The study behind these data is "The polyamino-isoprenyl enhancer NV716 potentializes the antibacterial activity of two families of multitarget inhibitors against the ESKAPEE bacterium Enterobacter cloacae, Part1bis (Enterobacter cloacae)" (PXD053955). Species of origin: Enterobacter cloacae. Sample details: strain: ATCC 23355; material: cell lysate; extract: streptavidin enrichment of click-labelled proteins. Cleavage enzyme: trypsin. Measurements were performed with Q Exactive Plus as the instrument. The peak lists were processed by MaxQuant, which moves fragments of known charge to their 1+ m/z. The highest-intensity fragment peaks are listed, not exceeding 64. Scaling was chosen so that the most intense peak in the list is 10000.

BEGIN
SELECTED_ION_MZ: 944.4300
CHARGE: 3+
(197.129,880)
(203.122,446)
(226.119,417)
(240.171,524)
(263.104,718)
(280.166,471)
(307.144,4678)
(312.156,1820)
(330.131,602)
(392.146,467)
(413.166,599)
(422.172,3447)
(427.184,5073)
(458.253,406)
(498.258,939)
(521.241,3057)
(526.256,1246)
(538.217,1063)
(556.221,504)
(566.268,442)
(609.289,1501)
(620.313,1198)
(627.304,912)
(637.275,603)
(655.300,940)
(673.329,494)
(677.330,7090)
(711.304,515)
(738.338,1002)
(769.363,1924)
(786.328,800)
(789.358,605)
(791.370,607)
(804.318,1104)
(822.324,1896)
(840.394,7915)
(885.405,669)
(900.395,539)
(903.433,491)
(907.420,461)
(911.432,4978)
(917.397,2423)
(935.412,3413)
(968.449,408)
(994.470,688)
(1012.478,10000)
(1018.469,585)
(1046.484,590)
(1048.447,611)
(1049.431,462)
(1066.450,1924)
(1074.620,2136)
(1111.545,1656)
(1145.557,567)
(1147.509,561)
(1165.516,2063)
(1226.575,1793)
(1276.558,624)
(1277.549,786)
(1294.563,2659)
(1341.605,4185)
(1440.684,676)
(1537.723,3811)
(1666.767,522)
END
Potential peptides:
#1 FDETGSGQIMVEPVDDVTAYGVVDC(cam)K 0.99
Precursor error: +0.2 ppm; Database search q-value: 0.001; Source protein: UTP--glucose-1-phosphate uridylyltransferase (galU, A0A7H8UG95); Residues: 159-184; Organism: Enterobacter cloacae; Measured neutral mass: 2830.268 Da; Residues the ladder does not order: F1-D2, T4-Q8, C25-K26
Identified fragments: 1012.478 y_9 | 840.394 y_7 | 677.330 y_6 | 427.184 int(PVDD) | 911.432 y_8 | 307.144 y_2 | 1341.605 y_12 | 1537.723 y_14 | 422.172 y_3 | 935.412 b_9 | 521.241 y_4 | 1294.563 b_12 | 917.397 b_9-18 | 1165.516 b_11 | 769.363 y_14^2+ | 1066.450 b_10 | 822.324 b_8 | 312.156 int(PVD) | 1226.575 y_11 | 1111.545 y_10 | 526.256 int(PVDDV) | 620.313 y_5 | 804.318 b_8-18 | 627.304 int(PVDDVT) | 197.129 int(PV) | 1277.549 b_12-17 | 263.104 b_2 | 994.470 y_9-18 | 1440.684 y_13 | 1276.558 b_12-18 | 1048.447 b_10-18 | 330.131 int(VDD) | 1147.509 b_11-18 | 1666.767 y_15 | 392.146 b_3 | 1049.431 b_10-17 | 907.420 a_9